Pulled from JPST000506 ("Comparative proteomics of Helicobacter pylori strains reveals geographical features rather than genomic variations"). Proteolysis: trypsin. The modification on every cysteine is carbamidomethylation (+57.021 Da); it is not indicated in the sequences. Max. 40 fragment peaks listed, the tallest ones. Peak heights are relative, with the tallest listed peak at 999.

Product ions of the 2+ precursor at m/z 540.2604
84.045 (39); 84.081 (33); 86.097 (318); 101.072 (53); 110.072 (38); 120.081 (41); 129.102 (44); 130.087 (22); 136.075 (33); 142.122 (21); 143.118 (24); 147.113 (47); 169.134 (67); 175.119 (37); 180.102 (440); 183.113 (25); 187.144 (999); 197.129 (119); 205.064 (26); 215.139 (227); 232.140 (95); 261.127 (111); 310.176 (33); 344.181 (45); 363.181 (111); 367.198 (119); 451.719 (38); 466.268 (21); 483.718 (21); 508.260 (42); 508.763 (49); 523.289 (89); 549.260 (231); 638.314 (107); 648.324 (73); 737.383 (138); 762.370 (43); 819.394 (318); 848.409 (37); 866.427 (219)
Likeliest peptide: LM(+15.99)GNVWMGR [99%]
Modified residues: oxidation on M2
Theoretical neutral mass: 1078.5052 Da
Precursor mass error: +1.0 ppm
Intensity explained: 35%
Bond coverage: 8 of 8
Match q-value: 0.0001
Measured neutral mass: 1078.506 Da
Order not shown by the fragments: none
Fragment matches: y1+ at 175.119; y2+ at 232.140; y3+ at 363.181; y4+ at 549.260; y5+ at 648.324; y6+ at 762.370; y7+ at 819.394; y8++ at 483.718; b2+ at 261.127; y8-CH4SO++ at 451.719; b2-CH4SO+ at 197.129; precursor-CH4SO++ at 508.260; L/I immonium at 86.097; precursor-CH4SO++ isotope at 508.763